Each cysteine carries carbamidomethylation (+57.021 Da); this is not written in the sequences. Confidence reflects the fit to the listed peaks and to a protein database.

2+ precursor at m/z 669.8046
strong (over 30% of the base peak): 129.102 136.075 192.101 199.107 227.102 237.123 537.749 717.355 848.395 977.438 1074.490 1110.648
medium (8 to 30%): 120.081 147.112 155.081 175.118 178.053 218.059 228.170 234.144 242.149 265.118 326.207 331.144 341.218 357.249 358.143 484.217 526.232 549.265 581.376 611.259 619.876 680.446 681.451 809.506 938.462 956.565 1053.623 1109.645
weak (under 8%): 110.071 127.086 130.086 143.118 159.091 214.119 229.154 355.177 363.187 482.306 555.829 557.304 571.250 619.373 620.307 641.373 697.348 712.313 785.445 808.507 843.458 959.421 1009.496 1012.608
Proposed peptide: YTPEMPAWESK
Conf.: 0.99
Chemical formula: C61H87N13O19S
Monoisotopic mass: 1337.5962 Da
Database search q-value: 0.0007
Measured neutral mass: 1337.595 Da
Matched peaks: 129.102 -> y1-H2O, 130.086 -> y1-NH3, 136.075 -> immonium Y, 147.112 -> y1, 159.091 -> immonium W, 199.107 -> int TP, 227.102 -> int PE, 234.144 -> y2, 237.123 -> a2, 265.118 -> b2, 355.177 -> int PAW, 358.143 -> int PEM, 363.187 -> y3, 484.217 -> int PAWE, 526.232 -> int PEMPA, 537.749 -> y9++, 549.265 -> y4, 571.250 -> int PAWES, 620.307 -> y5, 712.313 -> int PEMPAW, 717.355 -> y6, 848.395 -> y7, 959.421 -> y8-H2O, 977.438 -> y8, 1074.490 -> y9

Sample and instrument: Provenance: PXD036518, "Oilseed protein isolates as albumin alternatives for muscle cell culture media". Experimental condition: organism: Brassica napus; material: rapeseed protein isolate; extract: alkaline extraction, acid precipitation, soluble at pH 7.2, ultrafiltration 3 kDa. Proteins were cut into peptides with trypsin. MS2 spectra: HCD, acquired on Orbitrap Exploris 480.